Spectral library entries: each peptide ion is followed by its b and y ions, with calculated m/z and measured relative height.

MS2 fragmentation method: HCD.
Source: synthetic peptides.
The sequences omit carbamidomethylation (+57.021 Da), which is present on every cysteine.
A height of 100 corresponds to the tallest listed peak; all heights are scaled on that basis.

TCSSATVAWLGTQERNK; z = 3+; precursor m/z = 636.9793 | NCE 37
131.081   3 = y2++
147.113   15 = y1+
261.156   11 = y2+
262.086   29 = b2+
349.118   3 = b3+
416.717   4 = y7++
417.257   9 = y3+
473.259   10 = y8++
546.299   7 = y4+
566.299   7 = y9++
601.817   6 = y10++
608.234   3 = b6+
651.352   8 = y11++
674.358   11 = y5+
701.875   8 = y12++
775.406   16 = y6+
778.340   3 = b8+
780.910   4 = y14++
824.426   3 = y15++
832.427   100 = y7+
945.511   61 = y8+
1131.591   36 = y9+
1202.628   39 = y10+
1301.696   8 = y11+

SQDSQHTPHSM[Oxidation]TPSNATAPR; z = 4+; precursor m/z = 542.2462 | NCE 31
136.589   2 = y2++
172.108   2 = y3++
175.119   8 = y1+
216.098   17 = b2+
222.632   5 = y4++
258.150   3 = y5++
272.172   32 = y2+
315.172   1 = y6++
331.125   5 = b3+
342.141   1 = b6++
343.209   60 = y3+
407.214   2 = y8++
418.157   3 = b4+
418.172   3 = b11+++
444.257   100 = y4+
451.854   7 = b12+++
484.205   1 = b13+++
509.720   3 = b9++
513.216   4 = b14+++
515.294   33 = y5+
546.215   3 = b5+
551.230   2 = b15+++
553.237   3 = b10++
574.909   12 = b16+++
608.592   1 = b17+++
612.620   1 = y17+++
626.754   11 = b11++
629.337   22 = y6+
643.301   1 = y12++
650.962   4 = y18+++
677.278   51 = b12++
683.274   5 = b6+
716.369   4 = y7+
725.804   2 = b13++
769.320   18 = b14++
784.322   6 = b7+
826.342   29 = b15++
861.860   8 = b16++
1018.434   2 = b9+

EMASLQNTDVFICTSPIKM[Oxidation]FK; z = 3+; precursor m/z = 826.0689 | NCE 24
147.113   4 = y1+
261.090   18 = b2+
332.127   9 = b3+
419.159   6 = b4+
532.244   3 = b5+
564.283   3 = y9++
620.825   2 = y10++
694.359   9 = y11++
743.893   4 = y12++
779.448   3 = y6+
801.407   14 = y13++
851.931   25 = y14++
908.952   84 = y15++
967.528   4 = y8+
972.982   100 = y16++
1029.524   40 = y17++
1073.040   61 = y18++
1108.558   45 = y19++
1127.559   7 = y9+
1174.078   2 = y20++
1240.643   5 = y10+
1387.711   3 = y11+

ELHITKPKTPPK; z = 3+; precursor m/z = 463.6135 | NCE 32
147.113   40 = y1+
171.113   8 = y3++
243.134   6 = b2+
244.166   40 = y2+
334.211   33 = y6++
341.218   100 = y3+
380.193   67 = b3+
398.258   15 = y7++
442.266   34 = y4+
448.782   23 = y8++
474.287   4 = b8++
493.277   14 = b4+
505.324   47 = y9++
524.811   6 = b9++
570.361   10 = y5+
573.338   9 = b10++
573.853   55 = y10++
594.325   11 = b5+
621.864   13 = b11++
630.395   1 = y11++
667.414   70 = y6+
722.420   5 = b6+
795.509   7 = y7+
896.556   16 = y8+
947.567   1 = b8+
1009.640   4 = y9+
1048.615   2 = b9+

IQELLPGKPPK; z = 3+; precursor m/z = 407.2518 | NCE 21
147.113   8 = y1+
171.113   19 = y3++
242.150   31 = b2+
312.197   69 = y6++
341.218   22 = y3+
368.739   10 = y7++
371.193   25 = b3+
425.281   2 = y8++
484.277   41 = b4+
489.803   60 = y9++
526.335   10 = y5+
553.832   52 = y10++
597.361   8 = b5+
623.388   100 = y6+
736.472   6 = y7+

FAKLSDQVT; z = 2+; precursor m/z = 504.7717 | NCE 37
120.066   100 = y1+
219.113   18 = b2+
219.134   20 = y2+
274.166   1 = b5++
331.679   11 = b6++
347.208   18 = b3+
395.708   7 = b7++
460.292   41 = b4+
547.324   22 = b5+
662.351   40 = b6+
790.409   49 = b7+
861.468   4 = y8+
889.478   3 = b8+

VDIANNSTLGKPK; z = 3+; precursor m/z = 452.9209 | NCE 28
147.113   10 = y1+
215.103   44 = b2+
244.166   45 = y2+
271.687   5 = y5++
328.187   9 = b3+
365.727   3 = y7++
372.261   4 = y3+
399.224   2 = b4+
422.748   4 = y8++
429.282   29 = y4+
479.769   26 = y9++
513.267   4 = b5+
515.288   76 = y10++
542.366   30 = y5+
571.830   86 = y11++
627.310   7 = b6+
629.344   100 = y12++
643.414   26 = y6+
730.446   11 = y7+
844.489   9 = y8+
958.532   10 = y9+
1029.569   12 = y10+

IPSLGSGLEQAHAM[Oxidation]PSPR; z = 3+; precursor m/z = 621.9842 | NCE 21
175.119   3 = y1+
211.144   30 = b2+
298.176   15 = b3+
406.198   7 = y7++
411.260   15 = b4+
441.716   3 = y8++
456.257   8 = y4+
468.282   4 = b5+
505.745   3 = y9++
555.314   5 = b6+
570.267   11 = y10++
595.812   9 = b12++
603.292   8 = y5+
626.809   6 = y11++
631.330   4 = b13++
655.320   18 = y12++
674.329   9 = y6+
698.836   24 = y13++
704.848   7 = b14++
727.346   100 = y14++
783.888   23 = y15++
811.388   6 = y7+
827.404   88 = y16++
875.931   33 = y17++

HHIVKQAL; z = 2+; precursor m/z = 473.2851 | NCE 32
132.102   26 = y1+
203.139   21 = y2+
275.125   100 = b2+
331.198   13 = y3+
372.219   31 = b6++
388.209   35 = b3+
404.756   45 = y7++
407.738   36 = b7++
459.293   30 = y4+
487.278   41 = b4+
558.361   19 = y5+
615.373   22 = b5+
671.445   11 = y6+
808.504   21 = y7+